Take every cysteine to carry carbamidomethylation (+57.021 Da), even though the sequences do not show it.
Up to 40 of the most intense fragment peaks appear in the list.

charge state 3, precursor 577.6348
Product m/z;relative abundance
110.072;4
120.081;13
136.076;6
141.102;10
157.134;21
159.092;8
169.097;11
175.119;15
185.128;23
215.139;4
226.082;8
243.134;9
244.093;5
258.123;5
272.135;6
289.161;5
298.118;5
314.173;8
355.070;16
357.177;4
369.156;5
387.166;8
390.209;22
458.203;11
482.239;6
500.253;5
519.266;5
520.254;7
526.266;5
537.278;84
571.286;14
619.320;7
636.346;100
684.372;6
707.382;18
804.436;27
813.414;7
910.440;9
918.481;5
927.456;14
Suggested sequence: LAEWAIENPAVFTNR
Estimated probability: 99%
Not ruled out: nothing close
Chemical formula: C79H119N21O23
Matched intensity: 92%
From protein: Protein-lysine N-methyltransferase EEF2KMT (EEF2KMT, Q96G04)
Protein positions: 145-159
Taxon: Homo sapiens
Annotation: 120.081: immonium F, 141.102: int PA-CO, 157.134: a2+, 159.092: immonium W, 169.097: int PA, 175.119: y1+, 185.128: b2+, 215.139: int IE-CO, 226.082: int EN-H2O, 243.134: int IE, 244.093: int EN, 258.123: int WA, 272.135: y2-NH3+, 289.161: y2+, 314.173: b3+, 357.177: int IEN, 369.156: int AEW-H2O, 387.166: int AEW, 390.209: y3+, 458.203: int AEWA, 482.239: b4-H2O+, 500.253: b4+, 519.266: y4-H2O+, 520.254: y4-NH3+, 537.278: y4+, 571.286: b5+, 619.320: y5-NH3+, 636.346: y5+, 684.372: b6+, 707.382: y6+, 804.436: y7+, 813.414: b7+, 918.481: y8+, 927.456: b8+

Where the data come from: Origin (species): Homo sapiens. Fragmentation by HCD.